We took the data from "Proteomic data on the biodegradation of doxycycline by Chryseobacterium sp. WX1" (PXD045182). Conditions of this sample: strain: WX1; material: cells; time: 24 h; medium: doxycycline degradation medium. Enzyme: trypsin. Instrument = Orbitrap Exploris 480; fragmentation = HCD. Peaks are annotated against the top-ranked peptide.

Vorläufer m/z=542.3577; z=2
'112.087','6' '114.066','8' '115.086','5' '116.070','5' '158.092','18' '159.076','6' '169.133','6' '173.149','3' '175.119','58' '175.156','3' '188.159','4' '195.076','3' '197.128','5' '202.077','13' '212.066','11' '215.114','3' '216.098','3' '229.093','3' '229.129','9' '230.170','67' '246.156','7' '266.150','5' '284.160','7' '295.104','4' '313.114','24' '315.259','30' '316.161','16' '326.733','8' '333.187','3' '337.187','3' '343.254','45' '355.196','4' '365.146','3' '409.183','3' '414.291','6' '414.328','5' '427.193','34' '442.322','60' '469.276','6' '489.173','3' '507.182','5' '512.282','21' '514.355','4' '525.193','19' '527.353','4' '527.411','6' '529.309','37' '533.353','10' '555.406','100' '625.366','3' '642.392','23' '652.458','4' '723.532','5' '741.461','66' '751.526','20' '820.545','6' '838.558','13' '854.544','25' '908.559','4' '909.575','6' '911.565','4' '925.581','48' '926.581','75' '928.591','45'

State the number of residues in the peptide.
Residues: 8.

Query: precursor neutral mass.
Multiplying (m/z − 1.00728) by 2 gives a neutral mass of 1082.701 Da.

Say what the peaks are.
555.406: b3+
230.170: tag ion
741.461: y7+
442.322: b2+
175.119: y1+
343.254: b1+
529.309: y5+
315.259: a1+
642.392: y6+
512.282: y5-NH3+
751.526: b5+
158.092: y1-NH3+
316.161: y3-NH3+
838.558: b6+
533.353: precursor-H2O++
229.129: y2-NH3+
284.160: int PVS
246.156: y2+
159.076: int SA
112.087: immonium R-NH3
820.545: b6-H2O+
527.411: a3+
169.133: int PV-CO
414.328: a2+
723.532: a5+
197.128: int PV
266.150: int PVS-H2O
652.458: b4+
355.196: int PVSA
333.187: y3+
625.366: y6-NH3+

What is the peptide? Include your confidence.
[TMT6plex]-IVIPVSAR [0.99]